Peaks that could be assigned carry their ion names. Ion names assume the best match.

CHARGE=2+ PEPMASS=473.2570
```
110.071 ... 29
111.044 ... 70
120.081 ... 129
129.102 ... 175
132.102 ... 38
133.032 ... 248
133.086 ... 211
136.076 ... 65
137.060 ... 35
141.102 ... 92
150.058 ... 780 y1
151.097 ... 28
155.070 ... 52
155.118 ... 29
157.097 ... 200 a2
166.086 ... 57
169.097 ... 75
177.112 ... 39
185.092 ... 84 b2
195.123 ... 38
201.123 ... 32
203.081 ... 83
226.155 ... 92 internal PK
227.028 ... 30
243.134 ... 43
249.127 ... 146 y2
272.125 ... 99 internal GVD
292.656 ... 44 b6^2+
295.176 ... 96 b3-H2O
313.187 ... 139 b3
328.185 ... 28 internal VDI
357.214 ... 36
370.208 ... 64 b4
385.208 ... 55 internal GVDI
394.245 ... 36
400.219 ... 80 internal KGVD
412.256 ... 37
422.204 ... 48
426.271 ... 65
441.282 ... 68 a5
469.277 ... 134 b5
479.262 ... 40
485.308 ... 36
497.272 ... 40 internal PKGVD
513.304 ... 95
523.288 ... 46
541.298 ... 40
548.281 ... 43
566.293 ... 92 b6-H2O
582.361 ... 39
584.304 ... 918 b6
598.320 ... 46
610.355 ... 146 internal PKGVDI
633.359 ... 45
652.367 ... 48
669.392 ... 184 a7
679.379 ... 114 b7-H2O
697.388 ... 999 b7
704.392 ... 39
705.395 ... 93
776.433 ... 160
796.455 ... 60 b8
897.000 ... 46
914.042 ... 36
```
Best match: SPKGVDIVM [0.99]
Chemical formula: C41H72N10O13S
Calculated mass: 944.5001 Da
Mass error: -0.7 ppm
Share of listed intensity explained: 64%
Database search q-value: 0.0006
Organism: Homo sapiens
Measured neutral mass: 944.499 Da
Order taken from the database: S1-P2

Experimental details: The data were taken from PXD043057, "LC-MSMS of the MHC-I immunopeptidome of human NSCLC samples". Taxon: Homo sapiens. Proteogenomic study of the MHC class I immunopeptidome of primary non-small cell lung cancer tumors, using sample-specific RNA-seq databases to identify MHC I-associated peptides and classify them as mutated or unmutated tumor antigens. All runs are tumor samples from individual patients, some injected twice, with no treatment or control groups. Sample conditions: material: lung tumor tissue; clinical group: non-small cell lung carcinoma; extract: MHC class I immunoprecipitation (W6/32), eluted peptides. There was no protease digestion in this experiment. Analysis was carried out on orbitrap.